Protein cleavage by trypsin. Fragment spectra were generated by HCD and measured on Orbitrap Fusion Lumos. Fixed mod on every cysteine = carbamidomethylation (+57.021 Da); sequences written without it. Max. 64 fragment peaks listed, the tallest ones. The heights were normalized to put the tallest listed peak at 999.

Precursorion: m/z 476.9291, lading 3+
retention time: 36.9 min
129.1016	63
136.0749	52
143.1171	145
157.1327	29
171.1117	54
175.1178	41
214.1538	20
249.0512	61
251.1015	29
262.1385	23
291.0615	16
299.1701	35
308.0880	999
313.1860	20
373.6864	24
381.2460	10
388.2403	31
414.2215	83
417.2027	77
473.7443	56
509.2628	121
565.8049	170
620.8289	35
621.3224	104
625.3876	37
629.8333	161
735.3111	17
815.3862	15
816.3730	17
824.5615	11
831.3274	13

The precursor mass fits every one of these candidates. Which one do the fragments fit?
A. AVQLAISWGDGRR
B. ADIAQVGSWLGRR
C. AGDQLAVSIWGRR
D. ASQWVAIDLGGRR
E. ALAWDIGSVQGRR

The answer is A. Ion matches (b and y): 10 for A, 2 for B, 2 for C, 2 for D and 2 for E.

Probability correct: 0.99
Labelled peaks: 565.80: y10^2+ | 629.83: y11^2+ | 143.12: a2 | 509.26: y9^2+ | 621.32: y11-NH3^2+ | 417.20: y7^2+ | 473.74: y8^2+ | 171.11: b2 | 175.12: y1 | 620.83: y11-H2O^2+ | 299.17: b3 | 388.24: y3 | 373.69: y6^2+ | 313.19: int QLA | 816.37: y7-NH3 | 815.39: y7-H2O